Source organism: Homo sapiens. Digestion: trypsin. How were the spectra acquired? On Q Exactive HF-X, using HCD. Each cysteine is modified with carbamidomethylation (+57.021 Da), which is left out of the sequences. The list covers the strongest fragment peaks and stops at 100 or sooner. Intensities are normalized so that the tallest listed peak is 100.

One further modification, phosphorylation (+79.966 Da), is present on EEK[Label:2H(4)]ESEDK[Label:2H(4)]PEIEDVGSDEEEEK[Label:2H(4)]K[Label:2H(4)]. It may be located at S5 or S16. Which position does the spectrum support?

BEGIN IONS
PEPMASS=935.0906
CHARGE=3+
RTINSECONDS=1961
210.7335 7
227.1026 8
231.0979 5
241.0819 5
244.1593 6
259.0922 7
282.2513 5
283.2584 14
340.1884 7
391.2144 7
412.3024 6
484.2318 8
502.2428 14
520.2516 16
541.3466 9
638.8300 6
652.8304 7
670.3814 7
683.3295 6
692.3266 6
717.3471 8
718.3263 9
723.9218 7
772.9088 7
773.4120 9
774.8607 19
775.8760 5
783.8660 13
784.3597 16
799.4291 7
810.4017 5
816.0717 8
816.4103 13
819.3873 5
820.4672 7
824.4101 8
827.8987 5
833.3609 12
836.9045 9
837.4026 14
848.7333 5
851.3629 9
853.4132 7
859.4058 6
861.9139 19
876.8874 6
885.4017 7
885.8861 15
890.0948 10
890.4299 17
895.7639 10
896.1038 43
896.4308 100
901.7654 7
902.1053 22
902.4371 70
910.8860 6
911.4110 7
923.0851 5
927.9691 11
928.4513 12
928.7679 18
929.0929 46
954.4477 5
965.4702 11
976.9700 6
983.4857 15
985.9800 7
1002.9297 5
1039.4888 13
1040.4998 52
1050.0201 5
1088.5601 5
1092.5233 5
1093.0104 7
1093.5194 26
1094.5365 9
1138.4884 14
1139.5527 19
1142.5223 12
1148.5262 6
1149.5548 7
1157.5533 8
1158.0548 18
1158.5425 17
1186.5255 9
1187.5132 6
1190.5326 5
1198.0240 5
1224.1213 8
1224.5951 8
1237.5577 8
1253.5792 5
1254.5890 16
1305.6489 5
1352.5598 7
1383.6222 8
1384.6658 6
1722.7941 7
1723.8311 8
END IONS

The site that agrees with b13^2+ at 783.8660, b7 at 851.3629 and y9 at 1138.4884 is S16 and not S5. Answer: S16 (EEK[Label:2H(4)]ESEDK[Label:2H(4)]PEIEDVGS[Phospho]DEEEEK[Label:2H(4)]K[Label:2H(4)]).

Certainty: almost certain, 99%
Assignments:
283.2584 → y2
412.3024 → y3
541.3466 → y4
670.3814 → y5
799.4291 → y6
1138.4884 → y9
1237.5577 → y10
1352.5598 → y11
910.8860 → y15^2+
976.9700 → y16^2+
1142.5223 → y19^2+
259.0922 → b2
391.2144 → b3
520.2516 → b4
851.3629 → b7
983.4857 → b8
783.8660 → b13^2+
1722.7941 → b15
861.9139 → b15^2+
1002.9297 → b17^2+
896.4308 → y7-H2O
1040.4998 → y9-H3PO4
1139.5527 → y10-H3PO4
1254.5890 → y11-H3PO4
1383.6222 → y12-H3PO4
692.3266 → y12-H3PO4^2+
927.9691 → y16-H3PO4^2+
1050.0201 → y18-H3PO4^2+
1093.5194 → y19-H3PO4^2+
1158.0548 → y20-H3PO4^2+
1198.0240 → y20-H2O^2+
1224.1213 → y21-H3PO4^2+
241.0819 → b2-H2O
502.2428 → b4-H2O
718.3263 → b6-H2O
833.3609 → b7-H2O
965.4702 → b8-H2O
1305.6489 → b11-NH3
652.8304 → b11-H2O^2+
717.3471 → b12-H2O^2+
774.8607 → b13-H2O^2+
824.4101 → b14-H2O^2+
853.4132 → b15-NH3^2+
231.0979 → a2
902.4371 → p-H3PO4^3+
929.0929 → p-H2O^3+
227.1026 → int(PE)
340.1884 → int(PEI)
683.3295 → int(PEIEDV)